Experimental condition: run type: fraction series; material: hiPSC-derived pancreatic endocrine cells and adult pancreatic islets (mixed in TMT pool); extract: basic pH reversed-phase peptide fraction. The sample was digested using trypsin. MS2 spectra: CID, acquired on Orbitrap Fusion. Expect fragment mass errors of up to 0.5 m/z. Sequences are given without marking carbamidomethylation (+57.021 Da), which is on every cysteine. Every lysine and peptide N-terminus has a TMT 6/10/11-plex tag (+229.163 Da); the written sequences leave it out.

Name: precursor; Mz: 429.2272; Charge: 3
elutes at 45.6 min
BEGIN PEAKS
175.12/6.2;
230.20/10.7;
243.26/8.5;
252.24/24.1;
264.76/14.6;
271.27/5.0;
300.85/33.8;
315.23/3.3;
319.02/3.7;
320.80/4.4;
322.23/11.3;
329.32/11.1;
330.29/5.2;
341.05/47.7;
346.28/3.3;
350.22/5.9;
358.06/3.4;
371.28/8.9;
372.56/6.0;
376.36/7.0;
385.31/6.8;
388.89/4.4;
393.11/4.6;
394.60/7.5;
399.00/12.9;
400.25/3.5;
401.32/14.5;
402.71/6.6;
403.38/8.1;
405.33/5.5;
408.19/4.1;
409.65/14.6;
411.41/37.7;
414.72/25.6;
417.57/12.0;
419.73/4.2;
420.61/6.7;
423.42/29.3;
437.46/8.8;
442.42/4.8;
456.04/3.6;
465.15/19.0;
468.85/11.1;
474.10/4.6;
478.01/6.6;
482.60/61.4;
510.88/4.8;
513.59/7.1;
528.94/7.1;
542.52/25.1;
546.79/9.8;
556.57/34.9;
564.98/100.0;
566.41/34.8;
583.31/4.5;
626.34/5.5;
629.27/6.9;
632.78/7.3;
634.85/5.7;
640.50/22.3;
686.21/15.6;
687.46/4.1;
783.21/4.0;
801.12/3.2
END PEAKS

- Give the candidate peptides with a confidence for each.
  VRDGFCFR
ID confidence: very strong
Close rivals: n/a

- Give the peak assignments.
  y1+ = 175.12, b2++ = 243.26, b3++ = 300.85, y4++ = 315.23, y2+ = 322.23, b1+ or b4++ = 329.32, y6++ = 401.32, prec-H2O+++ = 423.42, y3-NH3+ = 465.15, b6++ or y3+ = 482.60, b7++ = 556.57, y4+ = 629.27, y5+ = 686.21

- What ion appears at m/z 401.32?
  m/z 401.32 is y6++: the last 6 residues (DGFCFR), charge 2+.